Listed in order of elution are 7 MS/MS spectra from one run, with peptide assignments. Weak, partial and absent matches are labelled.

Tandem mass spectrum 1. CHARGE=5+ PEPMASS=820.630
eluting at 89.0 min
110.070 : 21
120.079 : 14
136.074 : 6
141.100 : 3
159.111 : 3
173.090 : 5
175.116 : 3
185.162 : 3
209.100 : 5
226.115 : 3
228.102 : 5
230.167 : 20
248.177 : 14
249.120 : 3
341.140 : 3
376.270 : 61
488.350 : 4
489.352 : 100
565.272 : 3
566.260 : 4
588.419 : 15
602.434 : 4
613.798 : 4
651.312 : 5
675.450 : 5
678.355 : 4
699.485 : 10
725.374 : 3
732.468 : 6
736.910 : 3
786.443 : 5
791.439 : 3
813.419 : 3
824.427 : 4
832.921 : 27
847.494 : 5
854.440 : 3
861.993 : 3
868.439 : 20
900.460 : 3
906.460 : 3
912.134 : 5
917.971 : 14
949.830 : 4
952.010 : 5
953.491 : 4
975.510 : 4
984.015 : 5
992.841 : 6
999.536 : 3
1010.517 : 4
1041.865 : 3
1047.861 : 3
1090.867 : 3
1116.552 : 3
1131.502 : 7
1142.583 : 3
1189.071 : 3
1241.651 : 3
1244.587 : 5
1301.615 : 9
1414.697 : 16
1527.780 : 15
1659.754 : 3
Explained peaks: {"y1 +K[TMT6plex]": 376.270, "y2 +L": 489.352, "y3 +V": 588.419, "y4 +S": 675.450, "y5 +G": 732.468, "y6 +D": 847.494, "y11++": 861.993, "b6": 813.419, "b9 +C[Carbamidomethyl]GT": 1131.502, "b10 +I": 1244.587, "b11 +G": 1301.615, "b12 +L": 1414.697, "b13 +I": 1527.780, "b14++ +H": 832.921, "b15++ +A": 868.439, "b16++ +V": 917.971, "b17++ +A": 953.491, "b18++ +N": 1010.517, "b21++ +NQD": 1189.071, "b22+++ +K[TMT6plex]": 912.134, "b23+++ +L": 949.830, "b24+++ +E": 992.841, "b25+++ +F": 1041.865, "HA internal": 209.100, "imm(H)": 110.070, "imm(F)": 120.079, "cleaved tag": 230.167}
Peptide: [TMT6plex]-QTIGN[Ammonia-loss]SC[Carbamidomethyl]GTIGLIHAVANNQDK[TMT6plex]LEFEDGSVLK[TMT6plex] (prob. 0.50) / [TMT6plex]-Q[Ammonia-loss]TIGNSC[Carbamidomethyl]GTIGLIHAVANNQDK[TMT6plex]LEFEDGSVLK[TMT6plex] (prob. 0.20) / something else (prob. 0.30)
Same sequence; the site is what is uncertain.
Precursor neutral mass: 4098.114 Da

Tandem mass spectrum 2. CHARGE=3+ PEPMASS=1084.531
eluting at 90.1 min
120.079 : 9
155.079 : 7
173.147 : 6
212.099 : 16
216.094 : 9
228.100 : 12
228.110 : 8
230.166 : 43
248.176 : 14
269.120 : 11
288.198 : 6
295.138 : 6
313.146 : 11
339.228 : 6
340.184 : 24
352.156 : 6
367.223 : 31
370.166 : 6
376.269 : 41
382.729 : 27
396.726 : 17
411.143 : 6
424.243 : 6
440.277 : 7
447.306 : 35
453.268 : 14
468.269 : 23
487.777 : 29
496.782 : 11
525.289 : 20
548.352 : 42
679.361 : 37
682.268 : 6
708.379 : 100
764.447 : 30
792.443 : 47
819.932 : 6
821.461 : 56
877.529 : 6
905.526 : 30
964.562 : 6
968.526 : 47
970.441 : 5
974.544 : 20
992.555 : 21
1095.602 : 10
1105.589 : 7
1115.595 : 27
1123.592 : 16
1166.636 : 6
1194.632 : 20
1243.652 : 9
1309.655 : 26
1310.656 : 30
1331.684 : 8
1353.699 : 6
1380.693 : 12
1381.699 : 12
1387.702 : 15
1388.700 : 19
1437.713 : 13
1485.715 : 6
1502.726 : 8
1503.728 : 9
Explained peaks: {"y1 +K[TMT6plex]": 376.269, "y2 +A": 447.306, "y3 +T": 548.352, "y4 +C[Carbamidomethyl]": 708.379, "y5 +I": 821.461, "y6 +F": 968.526, "y7 +F": 1115.595, "y8 +Q": 1243.652, "y10 +GS": 1387.702, "y11 +N[Deamidated]": 1502.726, "b1 +[TMT6plex]-H": 367.223, "b2 +T": 468.269, "b3 +G": 525.289, "b5 +PG": 679.361, "b5++": 340.184, "b6 +I": 792.443, "b6++": 396.726, "b7 +L": 905.526, "b7++": 453.268, "b8 +S": 992.555, "b8++": 496.782, "b9 +M": 1123.592, "b10 +A": 1194.632, "b11 +N[Deamidated]": 1309.655, "b12 +A": 1380.693, "b13 +G": 1437.713, "b8-H2O": 974.544, "b8-H2O++": 487.777, "b9-H2O": 1105.589, "a1": 339.228, "a2": 440.277, "a6": 764.447, "a7": 877.529, "a8": 964.562, "a9": 1095.602, "a10": 1166.636, "GP internal": 155.079, "PN internal": 212.099, "NT internal": 216.094, "GPN internal": 269.120, "FF internal": 295.138, "PNT internal": 313.146, "GPNT internal": 370.166, "imm(F)": 120.079, "cleaved tag": 230.166, "b11 13C": 1310.656, "b12 13C": 1381.699, "y10 13C": 1388.700, "y11 13C": 1503.728}
Peptide: [TMT6plex]-HTGPGILSMAN[Deamidated]AGPNTN[Deamidated]GSQFFIC[Carbamidomethyl]TAK[TMT6plex] (prob. 0.98)
Backbone bonds with an ion: 22 of 26
Precursor neutral mass: 3250.571 Da
Order not shown by the fragments: P4-G5, P14-T16, G18-S19

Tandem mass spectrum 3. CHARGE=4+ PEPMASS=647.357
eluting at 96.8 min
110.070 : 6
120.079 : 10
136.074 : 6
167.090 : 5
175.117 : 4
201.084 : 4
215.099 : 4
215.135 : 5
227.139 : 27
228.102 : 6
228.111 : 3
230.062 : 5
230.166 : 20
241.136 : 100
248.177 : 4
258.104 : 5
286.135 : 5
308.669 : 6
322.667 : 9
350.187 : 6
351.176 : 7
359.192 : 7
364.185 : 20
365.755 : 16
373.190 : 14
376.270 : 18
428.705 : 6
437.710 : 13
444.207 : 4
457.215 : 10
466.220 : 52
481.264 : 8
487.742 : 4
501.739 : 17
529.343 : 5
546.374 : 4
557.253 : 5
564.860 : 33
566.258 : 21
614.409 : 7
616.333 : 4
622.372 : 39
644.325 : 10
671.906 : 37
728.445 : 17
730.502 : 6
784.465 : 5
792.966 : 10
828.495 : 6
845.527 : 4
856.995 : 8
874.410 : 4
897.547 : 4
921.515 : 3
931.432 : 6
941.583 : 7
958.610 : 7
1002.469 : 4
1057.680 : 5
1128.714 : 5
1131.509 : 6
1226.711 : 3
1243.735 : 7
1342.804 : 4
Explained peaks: {"y1 +K[TMT6plex]": 376.270, "y4 +VVR": 730.502, "y4++": 365.755, "y5 +D": 845.527, "y6 +L": 958.610, "y7 +V": 1057.680, "y7++": 529.343, "y8 +A": 1128.714, "y8++": 564.860, "y9 +D": 1243.735, "y9++": 622.372, "y10 +V": 1342.804, "y10++": 671.906, "y11++ +L": 728.445, "y12++ +E": 792.966, "y14++ +GA": 856.995, "y15++ +E": 921.515, "b2 +[TMT6plex]-GH[Carbamidomethyl]": 481.264, "b2++": 241.136, "b3 +Y": 644.325, "b3++": 322.667, "b4++ +T": 373.190, "b5 +E": 874.410, "b5++": 437.710, "b6 +G": 931.432, "b6++": 466.220, "b7 +A": 1002.469, "b7++": 501.739, "b8 +E": 1131.509, "b8++": 566.258, "y3-NH3": 614.409, "y6-NH3": 941.583, "y9-NH3": 1226.711, "b4-H2O++": 364.185, "b5-H2O++": 428.705, "b6-H2O++": 457.215, "b8-H2O++": 557.253, "a3": 616.333, "AE internal": 201.084, "VD internal": 215.099, "EGA internal": 258.104, "VDA internal": 286.135, "imm(H)": 110.070, "imm(Y)": 136.074, "cleaved tag": 230.166}
Peptide: [TMT6plex]-GH[Carbamidomethyl]YTEGAELVDAVLDVVRK[TMT6plex] (prob. 0.75) / something else (prob. 0.25)
Precursor neutral mass: 2585.399 Da

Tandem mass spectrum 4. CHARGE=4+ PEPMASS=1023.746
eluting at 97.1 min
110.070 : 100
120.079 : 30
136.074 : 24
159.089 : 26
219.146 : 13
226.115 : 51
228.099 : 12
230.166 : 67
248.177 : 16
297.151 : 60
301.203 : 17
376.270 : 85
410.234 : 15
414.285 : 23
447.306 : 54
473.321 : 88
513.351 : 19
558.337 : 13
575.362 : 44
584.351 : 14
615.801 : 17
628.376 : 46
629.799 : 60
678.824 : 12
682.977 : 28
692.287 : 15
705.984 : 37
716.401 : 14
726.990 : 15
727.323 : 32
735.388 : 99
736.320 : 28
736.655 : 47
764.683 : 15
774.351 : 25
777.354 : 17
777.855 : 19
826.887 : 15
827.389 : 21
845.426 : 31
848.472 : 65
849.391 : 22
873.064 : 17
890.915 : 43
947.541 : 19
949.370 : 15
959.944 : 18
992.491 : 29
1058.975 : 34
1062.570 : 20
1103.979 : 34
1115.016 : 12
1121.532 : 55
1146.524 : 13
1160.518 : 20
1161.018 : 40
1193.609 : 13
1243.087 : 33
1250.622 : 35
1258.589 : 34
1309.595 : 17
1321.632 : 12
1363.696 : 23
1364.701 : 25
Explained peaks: {"y1 +K[TMT6plex]": 376.270, "y2 +A": 447.306, "y3 +Q": 575.362, "y4 +C[Carbamidomethyl]": 735.388, "y5 +L": 848.472, "y6 +V": 947.541, "y7 +D": 1062.570, "y8 +M": 1193.609, "y9 +G": 1250.622, "y10 +L": 1363.696, "b1 +[TMT6plex]-A": 301.203, "b2 +I": 414.285, "b3 +V": 513.351, "b4 +D": 628.376, "b6 +C[Carbamidomethyl]G": 845.426, "b7 +F": 992.491, "b8 +E": 1121.532, "b9 +H": 1258.589, "b9++": 629.799, "b12++ +PS[Dehydrated]E": 777.354, "b13++ +V": 826.887, "b14++ +Q": 890.915, "b16+++ +HE": 682.977, "b17++ +C[Carbamidomethyl]": 1103.979, "b17+++": 736.320, "b18++ +I": 1160.518, "y3-NH3": 558.337, "PQ internal": 226.115, "PQA internal": 297.151, "IPQA internal": 410.234, "imm(H)": 110.070, "imm(F)": 120.079, "cleaved tag": 230.166, "b17+++ 13C": 736.655, "b12++ 13C": 777.855, "b13++ 13C": 827.389, "b18++ 13C": 1161.018, "y10 13C": 1364.701}
Peptide: [TMT6plex]-AIVDC[Carbamidomethyl]GFEHPS[Dehydrated]EVQHEC[Carbamidomethyl]IPQAILGMDVLC[Carbamidomethyl]QAK[TMT6plex] (prob. 0.70) / [TMT6plex]-AIVDC[Carbamidomethyl]GFEHPSE[Dehydrated]VQHEC[Carbamidomethyl]IPQAILGMDVLC[Carbamidomethyl]QAK[TMT6plex] (prob. 0.20)
Same sequence; the site is what is uncertain.
Precursor neutral mass: 4090.955 Da

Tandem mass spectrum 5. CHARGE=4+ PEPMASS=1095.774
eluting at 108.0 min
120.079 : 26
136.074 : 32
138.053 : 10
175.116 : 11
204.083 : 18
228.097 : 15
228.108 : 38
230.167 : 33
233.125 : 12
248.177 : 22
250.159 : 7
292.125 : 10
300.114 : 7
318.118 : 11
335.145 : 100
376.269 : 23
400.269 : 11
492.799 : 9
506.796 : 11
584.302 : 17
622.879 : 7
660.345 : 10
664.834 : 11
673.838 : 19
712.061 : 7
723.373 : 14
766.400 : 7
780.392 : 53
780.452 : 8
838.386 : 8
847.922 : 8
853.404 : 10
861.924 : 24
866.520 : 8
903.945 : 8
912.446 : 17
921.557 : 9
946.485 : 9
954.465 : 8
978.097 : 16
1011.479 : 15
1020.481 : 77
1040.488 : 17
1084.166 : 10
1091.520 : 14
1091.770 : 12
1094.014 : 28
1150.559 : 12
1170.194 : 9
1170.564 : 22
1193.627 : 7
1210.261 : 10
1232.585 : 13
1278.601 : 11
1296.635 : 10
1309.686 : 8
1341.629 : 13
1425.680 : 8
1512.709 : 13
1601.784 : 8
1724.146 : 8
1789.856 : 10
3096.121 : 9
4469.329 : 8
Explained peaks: {"y1 +R": 175.116, "y2 +C[Carbamidomethyl]": 335.145, "y8++": 584.302, "y9 +E": 1296.635, "y10 +E": 1425.680, "y11 +S": 1512.709, "y12++ +Y": 838.386, "y15++ +YQL": 1040.488, "y17++ +FI": 1170.564, "y19++ +TD": 1278.601, "b2 +[TMT6plex]-GL": 400.269, "b7++": 506.796, "b10++ +SC[Carbamidomethyl]S": 673.838, "b11++ +V": 723.373, "b12++ +N": 780.392, "b13++ +Y": 861.924, "b14++ +T": 912.446, "b16++ +TD": 1020.481, "b17++ +F": 1094.014, "b18++ +I": 1150.559, "y2-NH3": 318.118, "b6-NH3": 866.520, "b10-H2O++": 664.834, "b13-NH3++": 853.404, "b15-NH3++": 954.465, "b16-H2O++": 1011.479, "YQ internal": 292.125, "imm(F)": 120.079, "imm(Y)": 136.074, "cleaved tag": 230.167}
Peptide: [TMT6plex]-GLVLRN[Deamidated]ESC[Carbamidomethyl]SVNYTTDFIYQLYSEEGK[TMT6plex]GVFDC[Carbamidomethyl]R selected as M+1 (prob. 0.90)
Backbone bonds with an ion: 17 of 32
Precursor neutral mass: 4379.067 Da (M+1 peak)
Order not shown by the fragments: G1-L2, V3-E7, S8-S10, T15-D16, Y19-L21, G26-D31

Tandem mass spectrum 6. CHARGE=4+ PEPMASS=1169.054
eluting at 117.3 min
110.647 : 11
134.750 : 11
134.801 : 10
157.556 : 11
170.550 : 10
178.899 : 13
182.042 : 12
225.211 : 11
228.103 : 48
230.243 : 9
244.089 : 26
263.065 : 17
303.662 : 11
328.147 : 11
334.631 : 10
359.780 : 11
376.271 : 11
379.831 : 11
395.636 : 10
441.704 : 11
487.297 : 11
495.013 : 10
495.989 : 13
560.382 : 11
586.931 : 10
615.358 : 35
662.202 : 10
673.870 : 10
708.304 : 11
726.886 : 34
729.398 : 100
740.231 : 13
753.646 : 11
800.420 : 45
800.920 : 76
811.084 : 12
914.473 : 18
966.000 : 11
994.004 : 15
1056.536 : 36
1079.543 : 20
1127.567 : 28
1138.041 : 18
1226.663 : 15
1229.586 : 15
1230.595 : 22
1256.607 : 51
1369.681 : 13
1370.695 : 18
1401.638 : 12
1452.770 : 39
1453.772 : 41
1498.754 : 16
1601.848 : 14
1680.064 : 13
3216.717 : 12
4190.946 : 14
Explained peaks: {"y1 +K[TMT6plex]": 376.271, "y8": 1226.663, "y10 +PE": 1452.770, "y10++": 726.886, "y11++ +F": 800.420, "y13++ +ID": 914.473, "y20++": 1229.586, "b3 +[TMT6plex]-SLG": 487.297, "b4 +Q": 615.358, "b5 +N": 729.398, "b8 +PTE": 1056.536, "b9 +A": 1127.567, "b10 +E": 1256.607, "b11 +L": 1369.681, "ADG internal": 244.089, "PTE internal": 328.147, "y11++ 13C": 800.920, "b11 13C": 1370.695, "y10 13C": 1453.772}
Peptide: [TMT6plex]-SLGQNPTEAELQDM[Oxidation]INEVDADGNGTIDFPEFLTMMARK[TMT6plex] selected as M+1 (prob. 0.40) / [TMT6plex]-SLGQNPTEAELQDM[Oxidation]INEVDADGN[Deamidated]GTIDFPEFLTMMARK[TMT6plex] (prob. 0.35) / [TMT6plex]-SLGQNPTEAELQDM[Oxidation]IN[Deamidated]EVDADGNGTIDFPEFLTMMARK[TMT6plex] (prob. 0.10) / [TMT6plex]-SLGQNPTEAELQ[Deamidated]DM[Oxidation]INEVDADGNGTIDFPEFLTMMARK[TMT6plex] (prob. 0.05)
The 1 Da shift has two readings: isotope or deamidation.
Precursor neutral mass: 4672.187 Da (M+1 peak)

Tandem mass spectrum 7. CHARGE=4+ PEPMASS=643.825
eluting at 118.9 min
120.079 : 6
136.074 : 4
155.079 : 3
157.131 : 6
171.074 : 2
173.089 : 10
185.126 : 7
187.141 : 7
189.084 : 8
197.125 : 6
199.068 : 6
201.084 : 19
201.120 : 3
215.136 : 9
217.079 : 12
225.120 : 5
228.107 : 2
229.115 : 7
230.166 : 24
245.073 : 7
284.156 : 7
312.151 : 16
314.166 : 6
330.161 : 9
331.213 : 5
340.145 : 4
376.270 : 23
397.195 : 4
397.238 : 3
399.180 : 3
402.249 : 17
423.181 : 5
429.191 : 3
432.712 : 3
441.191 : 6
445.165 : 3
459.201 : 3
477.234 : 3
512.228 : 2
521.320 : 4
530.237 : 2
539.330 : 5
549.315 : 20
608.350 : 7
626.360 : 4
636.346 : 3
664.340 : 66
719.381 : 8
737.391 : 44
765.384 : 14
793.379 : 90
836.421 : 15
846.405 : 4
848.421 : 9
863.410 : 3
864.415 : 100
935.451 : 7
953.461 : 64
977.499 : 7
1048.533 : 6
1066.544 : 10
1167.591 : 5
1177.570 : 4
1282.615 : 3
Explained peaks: {"y1 +K[TMT6plex]": 376.270, "y2 +Y": 539.330, "y3 +S[Dehydrated]": 608.350, "y4 +E": 737.391, "y6 +SE": 953.461, "y6++": 477.234, "y7 +L": 1066.544, "y8 +T": 1167.591, "y9 +D": 1282.615, "b1 +[TMT6plex]-T": 331.213, "b2 +A": 402.249, "b3 +F": 549.315, "b4 +D": 664.340, "b5 +E": 793.379, "b6 +A": 864.415, "b7 +I": 977.499, "b8 +A": 1048.533, "b9 +E": 1177.570, "y4-H2O": 719.381, "y5-H2O": 848.421, "y6-H2O": 935.451, "b6-H2O": 846.405, "a3": 521.320, "a4": 636.346, "a5": 765.384, "a6": 836.421, "AI-CO internal": 157.131, "ES[Dehydrated]-CO internal": 171.074, "EA-CO internal": 173.089, "AI internal": 185.126, "TL-CO internal": 187.141, "DT-CO internal": 189.084, "TL-H2O internal": 197.125, "ES[Dehydrated] internal": 199.068, "EA internal": 201.084, "LS internal": 201.120, "TL internal": 215.136, "DT internal": 217.079, "LD internal": 229.115, "DE internal": 245.073, "LDT-H2O internal": 312.151, "EAI internal": 314.166, "LDT internal": 330.161, "DEAI internal": 429.191, "ELDT internal": 459.201, "imm(F)": 120.079, "imm(Y)": 136.074, "cleaved tag": 230.166}
Peptide: [TMT6plex]-TAFDEAIAELDTLSEES[Dehydrated]YK[TMT6plex] (prob. 0.60) / [TMT6plex]-TAFDEAIAELDTLSEE[Dehydrated]SYK[TMT6plex] (prob. 0.25)
Same sequence; the site is what is uncertain.
Precursor neutral mass: 2571.271 Da

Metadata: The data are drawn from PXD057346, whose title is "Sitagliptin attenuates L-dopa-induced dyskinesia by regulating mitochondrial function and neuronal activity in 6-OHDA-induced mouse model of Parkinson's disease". The sample was sourced from Mus musculus. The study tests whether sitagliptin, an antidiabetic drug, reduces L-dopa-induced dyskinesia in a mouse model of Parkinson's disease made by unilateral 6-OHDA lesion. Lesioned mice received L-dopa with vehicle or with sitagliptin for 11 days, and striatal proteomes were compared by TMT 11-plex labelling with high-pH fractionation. Experimental condition: run type: fraction series; material: striatum; mixed conditions: vehicle + L-dopa and sitagliptin + L-dopa; fraction: fraction 09. Protease for the digest: trypsin. Run on Orbitrap Exploris 240, fragmented with HCD.